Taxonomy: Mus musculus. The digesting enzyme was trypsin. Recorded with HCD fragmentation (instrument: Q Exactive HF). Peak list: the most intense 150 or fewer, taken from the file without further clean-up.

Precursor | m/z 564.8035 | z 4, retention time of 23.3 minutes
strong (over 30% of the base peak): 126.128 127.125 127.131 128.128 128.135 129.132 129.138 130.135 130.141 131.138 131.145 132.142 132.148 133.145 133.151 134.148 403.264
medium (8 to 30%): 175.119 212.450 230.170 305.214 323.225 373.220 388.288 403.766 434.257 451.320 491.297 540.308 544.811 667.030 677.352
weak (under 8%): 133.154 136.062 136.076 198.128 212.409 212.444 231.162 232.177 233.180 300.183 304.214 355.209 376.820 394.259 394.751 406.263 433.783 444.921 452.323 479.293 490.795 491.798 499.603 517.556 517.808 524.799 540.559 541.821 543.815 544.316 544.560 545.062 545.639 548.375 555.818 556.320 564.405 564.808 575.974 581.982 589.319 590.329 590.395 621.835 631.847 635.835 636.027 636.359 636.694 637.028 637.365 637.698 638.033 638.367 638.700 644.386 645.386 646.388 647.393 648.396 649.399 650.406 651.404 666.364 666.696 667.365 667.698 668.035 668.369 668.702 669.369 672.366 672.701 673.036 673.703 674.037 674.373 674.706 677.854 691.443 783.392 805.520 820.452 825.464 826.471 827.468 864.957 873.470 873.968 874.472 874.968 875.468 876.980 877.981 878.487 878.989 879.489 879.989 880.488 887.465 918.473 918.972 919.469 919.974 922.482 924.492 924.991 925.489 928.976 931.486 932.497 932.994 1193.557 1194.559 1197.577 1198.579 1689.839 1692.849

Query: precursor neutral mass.
Neutral mass: 2255.185 Da; formula: (m/z − 1.00728) × 4.

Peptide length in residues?
The peptide has 10 residues.

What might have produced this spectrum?
(+304.21)-EK(+304.21)DEC(+57.02)T(+79.97)PTRK(+304.21) (99%)

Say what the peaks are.
| m/z | ion |
|---|---|
| 451.320 | y1 |
| 304.214 | y2++ |
| 805.520 | y4 |
| 403.264 | y4++ |
| 434.257 | b1 |
| 433.783 | b2++ |
| 491.297 | b3++ |
| 555.818 | b4++ |
| 635.835 | b5++ |
| 590.395 | y2-NH3 |
| 691.443 | y3-NH3 |
| 394.259 | y4-H2O++ |
| 394.751 | y4-NH3++ |
| 524.799 | y6-H3PO4++ |
| 589.319 | y7-H3PO4++ |
| 677.352 | b6-H3PO4++ |
| 406.263 | a1 |
| 540.308 | p-H3PO4++++ |
| 355.209 | internal PTR |
| 305.214 | tag ion |
| 126.128 | reporter |
| 127.125 | reporter |
| 127.131 | reporter |
| 128.128 | reporter |
| 128.135 | reporter |
| 129.132 | reporter |
| 129.138 | reporter |
| 130.135 | reporter |
| 130.141 | reporter |
| 131.138 | reporter |
| 131.145 | reporter |
| 132.142 | reporter |
| 132.148 | reporter |
| 133.145 | reporter |
| 133.151 | reporter |
| 133.154 | reporter |
| 134.148 | reporter |
| 403.766 | y4++ isotope |
| 452.323 | y1 isotope |
| 491.798 | b3++ isotope |
| 540.559 | p-H3PO4++++ isotope |
| 556.320 | b4++ isotope |
| 677.854 | b6-H3PO4++ isotope |

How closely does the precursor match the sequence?
Theoretical m/z 564.8023; mass error +2.0 ppm.

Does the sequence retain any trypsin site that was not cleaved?
2 left uncut: after K2 and R9.

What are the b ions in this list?
b1, b2, b3, b4 and b5.

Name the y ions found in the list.
y1, y2 and y4.